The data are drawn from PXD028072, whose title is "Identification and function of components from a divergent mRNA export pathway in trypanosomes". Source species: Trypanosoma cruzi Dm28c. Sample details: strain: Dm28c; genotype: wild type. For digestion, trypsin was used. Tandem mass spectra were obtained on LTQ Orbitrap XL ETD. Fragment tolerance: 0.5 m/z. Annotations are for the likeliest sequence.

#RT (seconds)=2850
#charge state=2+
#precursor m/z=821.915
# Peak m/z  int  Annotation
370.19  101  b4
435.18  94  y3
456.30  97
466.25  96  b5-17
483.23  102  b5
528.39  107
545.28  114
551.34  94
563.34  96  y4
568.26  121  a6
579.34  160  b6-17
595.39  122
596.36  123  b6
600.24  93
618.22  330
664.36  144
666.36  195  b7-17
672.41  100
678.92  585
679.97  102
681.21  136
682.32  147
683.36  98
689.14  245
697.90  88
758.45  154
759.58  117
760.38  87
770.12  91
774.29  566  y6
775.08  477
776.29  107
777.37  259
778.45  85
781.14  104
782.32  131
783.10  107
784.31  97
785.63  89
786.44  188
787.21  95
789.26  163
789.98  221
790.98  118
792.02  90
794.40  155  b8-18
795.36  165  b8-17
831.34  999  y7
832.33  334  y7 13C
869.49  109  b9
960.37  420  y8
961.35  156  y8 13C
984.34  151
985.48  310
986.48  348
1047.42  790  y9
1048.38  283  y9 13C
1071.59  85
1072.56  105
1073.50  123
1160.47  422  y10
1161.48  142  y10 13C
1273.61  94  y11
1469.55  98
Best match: LANALLSEGPNQMER, probability 99%
Modifications: none; Calculated mass: 1641.8145 Da; Matched intensity: 46%; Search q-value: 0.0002; Protein: Uncharacterized protein (C4B63_319g2, A0A2V2UGV0); Organism: Trypanosoma cruzi; Precursor neutral mass: 1641.815 Da